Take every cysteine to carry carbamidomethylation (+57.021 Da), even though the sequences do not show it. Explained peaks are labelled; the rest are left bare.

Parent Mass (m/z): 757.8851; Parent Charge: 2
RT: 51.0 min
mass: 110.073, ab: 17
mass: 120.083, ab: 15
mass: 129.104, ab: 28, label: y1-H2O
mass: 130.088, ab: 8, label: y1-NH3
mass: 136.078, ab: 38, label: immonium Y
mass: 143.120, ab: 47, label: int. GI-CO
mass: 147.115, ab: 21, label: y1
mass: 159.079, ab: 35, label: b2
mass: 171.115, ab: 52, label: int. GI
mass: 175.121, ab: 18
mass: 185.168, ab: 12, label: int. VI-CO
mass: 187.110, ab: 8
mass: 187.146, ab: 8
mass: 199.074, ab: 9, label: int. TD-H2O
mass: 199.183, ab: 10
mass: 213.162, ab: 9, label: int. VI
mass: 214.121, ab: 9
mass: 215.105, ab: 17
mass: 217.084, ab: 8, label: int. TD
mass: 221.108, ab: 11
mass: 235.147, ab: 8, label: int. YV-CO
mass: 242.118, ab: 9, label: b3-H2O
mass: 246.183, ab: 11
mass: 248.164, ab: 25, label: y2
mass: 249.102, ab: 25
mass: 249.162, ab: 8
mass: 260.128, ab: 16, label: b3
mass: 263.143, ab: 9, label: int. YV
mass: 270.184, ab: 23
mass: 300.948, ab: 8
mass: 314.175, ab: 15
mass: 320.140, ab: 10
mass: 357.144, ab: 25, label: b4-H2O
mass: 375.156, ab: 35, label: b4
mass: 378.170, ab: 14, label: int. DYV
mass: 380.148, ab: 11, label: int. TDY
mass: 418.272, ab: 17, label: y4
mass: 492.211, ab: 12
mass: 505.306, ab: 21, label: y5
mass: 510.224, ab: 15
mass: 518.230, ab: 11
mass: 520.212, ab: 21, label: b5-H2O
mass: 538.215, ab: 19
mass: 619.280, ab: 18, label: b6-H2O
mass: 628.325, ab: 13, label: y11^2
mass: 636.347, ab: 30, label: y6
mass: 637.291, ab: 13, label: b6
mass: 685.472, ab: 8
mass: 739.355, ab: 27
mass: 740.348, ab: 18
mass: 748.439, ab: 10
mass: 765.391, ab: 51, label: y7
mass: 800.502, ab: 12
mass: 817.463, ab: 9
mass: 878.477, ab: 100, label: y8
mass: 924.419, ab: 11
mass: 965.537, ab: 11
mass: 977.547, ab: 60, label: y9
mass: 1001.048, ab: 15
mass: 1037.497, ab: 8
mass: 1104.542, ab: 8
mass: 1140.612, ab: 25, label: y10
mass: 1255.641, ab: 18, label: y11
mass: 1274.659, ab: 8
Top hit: TGTDYVIEMSGITK, confident
Modified residues: none | Precursor mass error: +14.7 ppm | Matched intensity: 66% | Bonds covered: 11 of 13 | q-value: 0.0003 | Neutral mass: 1513.756 Da

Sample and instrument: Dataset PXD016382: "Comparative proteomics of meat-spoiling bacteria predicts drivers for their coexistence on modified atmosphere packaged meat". Conditions of this sample: material: bacterial cells; medium: meat simulation medium; time: exponential growth phase. Enzyme: trypsin. Precursors were fragmented using HCD; instrument: Q Exactive HF-X.